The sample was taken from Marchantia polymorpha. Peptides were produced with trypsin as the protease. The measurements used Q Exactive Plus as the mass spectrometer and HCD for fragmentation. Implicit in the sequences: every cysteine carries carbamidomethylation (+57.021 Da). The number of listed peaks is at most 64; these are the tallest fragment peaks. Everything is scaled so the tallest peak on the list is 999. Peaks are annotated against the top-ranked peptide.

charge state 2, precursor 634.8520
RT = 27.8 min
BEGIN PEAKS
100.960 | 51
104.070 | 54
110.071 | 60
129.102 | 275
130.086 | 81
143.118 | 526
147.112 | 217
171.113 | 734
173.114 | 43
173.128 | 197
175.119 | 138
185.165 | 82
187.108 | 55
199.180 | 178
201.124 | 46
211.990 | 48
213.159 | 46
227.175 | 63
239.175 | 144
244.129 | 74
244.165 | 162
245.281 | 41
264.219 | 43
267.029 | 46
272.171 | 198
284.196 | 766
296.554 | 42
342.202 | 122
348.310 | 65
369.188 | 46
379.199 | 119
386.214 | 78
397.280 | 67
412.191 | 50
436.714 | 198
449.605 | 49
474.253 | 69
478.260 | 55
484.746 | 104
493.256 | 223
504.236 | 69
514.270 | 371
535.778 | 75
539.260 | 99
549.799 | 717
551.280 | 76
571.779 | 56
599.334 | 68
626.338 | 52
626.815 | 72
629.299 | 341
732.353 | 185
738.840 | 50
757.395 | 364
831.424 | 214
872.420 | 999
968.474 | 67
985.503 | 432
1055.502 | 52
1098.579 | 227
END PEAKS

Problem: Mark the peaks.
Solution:
y1 +R: 175.119
y2 +P: 272.171
y3 +N: 386.214
y4 +Q: 514.270
y5 +D: 629.299
y6 +K: 757.395
y6++: 379.199
y7 +D: 872.420
y7++: 436.714
y8 +I: 985.503
y8++: 493.256
y9 +L: 1098.579
y9++: 549.799
y10++ +V: 599.334
b2 +AV: 171.113
b3 +L: 284.196
b4 +I: 397.280
y3-NH3: 369.188
y8-NH3: 968.474
y8-NH3++: 484.746
a2: 143.118
parent-NH3++: 626.338
int. VL-CO: 185.165
int. LI-CO: 199.180
int. VL: 213.159
int. LI: 227.175
int. DK: 244.129
int. LID: 342.202

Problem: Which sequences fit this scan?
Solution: AVLIDKDQNPR [very strong, 99%]

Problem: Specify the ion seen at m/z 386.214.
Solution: The m/z 386.214 peak is y3, meaning the last 3 residues (NPR), charge 1+.

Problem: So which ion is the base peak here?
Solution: You are looking at y7 at m/z 872.420, which corresponds to the last 7 residues (DKDQNPR), charge 1+.

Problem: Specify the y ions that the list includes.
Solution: y1, y2, y3, y4, y5, y6, y7, y8, y9 and y10.